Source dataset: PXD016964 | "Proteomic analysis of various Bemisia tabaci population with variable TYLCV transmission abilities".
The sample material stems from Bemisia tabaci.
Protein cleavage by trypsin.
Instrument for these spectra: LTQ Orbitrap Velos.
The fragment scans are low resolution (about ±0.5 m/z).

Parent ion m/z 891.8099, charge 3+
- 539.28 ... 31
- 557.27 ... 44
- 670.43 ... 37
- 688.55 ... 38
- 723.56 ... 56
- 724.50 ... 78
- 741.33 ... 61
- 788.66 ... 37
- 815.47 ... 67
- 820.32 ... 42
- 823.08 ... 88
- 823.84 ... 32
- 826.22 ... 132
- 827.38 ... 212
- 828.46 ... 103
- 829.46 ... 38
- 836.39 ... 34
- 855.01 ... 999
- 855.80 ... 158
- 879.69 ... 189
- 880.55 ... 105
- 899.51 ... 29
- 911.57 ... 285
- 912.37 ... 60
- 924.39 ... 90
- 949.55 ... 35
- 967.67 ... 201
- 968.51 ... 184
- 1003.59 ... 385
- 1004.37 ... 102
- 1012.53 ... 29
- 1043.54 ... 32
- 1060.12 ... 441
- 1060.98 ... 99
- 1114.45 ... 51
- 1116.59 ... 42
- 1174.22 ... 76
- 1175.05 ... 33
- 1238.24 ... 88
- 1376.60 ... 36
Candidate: VLTAEGPEFNGFLAESIAPLVAATQK
Confidence: possible
Precursor neutral mass: 2672.408 Da
Fragment ions:
- 688.55: b13^2
- 788.66: b15^2
- 823.08: b16-18^2
- 827.38: y8
- 828.46: y8 iso1
- 879.69: b17-18^2
- 924.39: b18^2
- 1003.59: y19^2